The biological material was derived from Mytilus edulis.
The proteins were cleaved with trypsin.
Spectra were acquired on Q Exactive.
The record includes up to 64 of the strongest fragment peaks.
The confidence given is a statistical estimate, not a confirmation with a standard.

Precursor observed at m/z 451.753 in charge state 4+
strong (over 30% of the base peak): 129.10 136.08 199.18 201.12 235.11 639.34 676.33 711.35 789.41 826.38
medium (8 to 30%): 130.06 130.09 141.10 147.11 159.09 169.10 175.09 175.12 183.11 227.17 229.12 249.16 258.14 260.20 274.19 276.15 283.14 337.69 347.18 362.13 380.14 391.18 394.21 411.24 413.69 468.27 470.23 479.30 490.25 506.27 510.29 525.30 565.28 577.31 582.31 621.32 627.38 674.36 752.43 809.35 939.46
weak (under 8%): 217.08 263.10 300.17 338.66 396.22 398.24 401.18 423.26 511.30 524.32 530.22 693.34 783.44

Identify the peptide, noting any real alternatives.
DLKPANILLDENGHVR (high)

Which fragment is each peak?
[(175.12, "y1"), (201.12, "a2"), (229.12, "b2"), (274.19, "y2"), (283.14, "internal-PAN"), (347.18, "y6-H2O++"), (396.22, "internal-PANI"), (411.24, "y3"), (413.69, "y7++"), (468.27, "y4"), (470.23, "y8++"), (525.30, "b5"), (565.28, "y5-NH3"), (582.31, "y5"), (693.34, "y6-H2O"), (711.35, "y6"), (752.43, "b7"), (809.35, "y7-NH3"), (826.38, "y7"), (939.46, "y8")]

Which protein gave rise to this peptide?
G protein-coupled receptor kinase (MEDL_19273, A0A8S3R882), residues 44 to 59.

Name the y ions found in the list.
y1, y2, y3, y4, y5, y6, y7 and y8.